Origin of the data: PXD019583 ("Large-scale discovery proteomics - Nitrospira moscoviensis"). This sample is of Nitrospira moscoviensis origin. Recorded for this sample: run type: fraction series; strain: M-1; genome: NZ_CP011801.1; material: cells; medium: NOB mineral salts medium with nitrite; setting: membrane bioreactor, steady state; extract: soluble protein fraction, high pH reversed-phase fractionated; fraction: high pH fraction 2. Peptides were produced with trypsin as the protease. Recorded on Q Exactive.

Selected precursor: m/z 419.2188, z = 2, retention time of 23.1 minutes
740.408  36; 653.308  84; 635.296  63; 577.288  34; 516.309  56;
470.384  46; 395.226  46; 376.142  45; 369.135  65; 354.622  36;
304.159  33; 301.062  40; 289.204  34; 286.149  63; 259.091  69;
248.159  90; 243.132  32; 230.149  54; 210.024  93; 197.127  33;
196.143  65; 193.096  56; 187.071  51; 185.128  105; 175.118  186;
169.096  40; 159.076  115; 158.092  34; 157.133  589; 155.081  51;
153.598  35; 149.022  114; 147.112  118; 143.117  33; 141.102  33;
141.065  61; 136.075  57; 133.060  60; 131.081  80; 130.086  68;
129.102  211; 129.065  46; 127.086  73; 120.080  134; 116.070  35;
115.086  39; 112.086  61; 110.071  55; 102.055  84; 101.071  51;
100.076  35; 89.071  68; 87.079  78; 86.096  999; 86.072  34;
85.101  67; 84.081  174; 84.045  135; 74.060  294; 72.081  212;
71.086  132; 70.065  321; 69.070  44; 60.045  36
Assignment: AIEEFTK [90%]
PTMs: none | Intensity explained: 51% | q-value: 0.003 | Stretches of unproven order: A1-I2
Fragment assignments: 147.112 [y1], 248.159 [y2], 395.226 [y3], 653.308 [y5], 185.128 [b2], 129.102 [y1-H2O], 130.086 [y1-NH3], 230.149 [y2-H2O], 635.296 [y5-H2O], 157.133 [a2], 74.060 [immonium T], 84.045 [immonium E-H2O], 84.081 [immonium K-NH3], 86.096 [immonium L/I], 102.055 [immonium E], 120.080 [immonium F]